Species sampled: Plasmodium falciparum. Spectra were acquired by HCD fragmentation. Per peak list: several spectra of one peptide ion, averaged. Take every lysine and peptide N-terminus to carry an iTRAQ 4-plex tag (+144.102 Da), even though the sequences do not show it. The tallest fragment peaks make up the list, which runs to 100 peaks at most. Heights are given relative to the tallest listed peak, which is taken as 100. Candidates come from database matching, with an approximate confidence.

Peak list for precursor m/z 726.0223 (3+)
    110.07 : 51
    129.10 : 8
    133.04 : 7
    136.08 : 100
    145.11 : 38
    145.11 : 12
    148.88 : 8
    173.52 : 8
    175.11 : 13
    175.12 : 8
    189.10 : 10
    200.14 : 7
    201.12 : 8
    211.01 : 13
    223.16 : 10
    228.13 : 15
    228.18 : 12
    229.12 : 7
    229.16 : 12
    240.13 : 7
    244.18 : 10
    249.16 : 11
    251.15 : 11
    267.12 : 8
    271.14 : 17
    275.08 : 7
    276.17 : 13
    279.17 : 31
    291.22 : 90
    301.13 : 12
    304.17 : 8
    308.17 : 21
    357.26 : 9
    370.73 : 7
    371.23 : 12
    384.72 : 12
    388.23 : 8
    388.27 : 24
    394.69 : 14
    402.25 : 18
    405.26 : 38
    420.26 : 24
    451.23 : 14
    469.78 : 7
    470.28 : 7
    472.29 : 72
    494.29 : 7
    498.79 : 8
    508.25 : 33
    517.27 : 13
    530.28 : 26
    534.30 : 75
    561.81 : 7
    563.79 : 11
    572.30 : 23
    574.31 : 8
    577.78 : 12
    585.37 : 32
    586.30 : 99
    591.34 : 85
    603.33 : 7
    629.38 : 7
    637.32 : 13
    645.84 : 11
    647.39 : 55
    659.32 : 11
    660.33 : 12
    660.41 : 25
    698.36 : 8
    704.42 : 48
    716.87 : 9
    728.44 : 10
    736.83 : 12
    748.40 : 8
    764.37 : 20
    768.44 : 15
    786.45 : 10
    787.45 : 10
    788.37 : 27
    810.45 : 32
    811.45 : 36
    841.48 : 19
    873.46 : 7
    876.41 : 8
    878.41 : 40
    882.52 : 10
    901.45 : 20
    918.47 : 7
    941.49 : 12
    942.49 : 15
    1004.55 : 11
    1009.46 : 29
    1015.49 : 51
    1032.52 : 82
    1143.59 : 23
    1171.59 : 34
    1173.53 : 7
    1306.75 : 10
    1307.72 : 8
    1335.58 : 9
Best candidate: YINNDNMYYHIWNK (0.99)
PTMs: only the fixed ones | Formula: C95[13C]6H142N24[15N]2O26S | Calculated mass: 2175.0451 Da | Backbone bonds with an ion: 10 of 13 | Residues the ladder does not order: I2-D5
Matched peaks: 136.08 (Imm-Y), 291.22 (y(1)), 591.34 (y(3)), 110.07 (Imm-H), 704.42 (y(4)), 878.41 (b(6)), 145.11 (intact tag), 405.26 (y(2)), 1009.46 (b(7)), 308.17 (b(1)), 764.37 (b(5)), 841.48 (y(5)), 736.83 (b(10)++), 1004.55 (y(6)), 1335.58 (b(9)), 574.31 (y(3)-NH3), 388.23 (y(2)-NH3)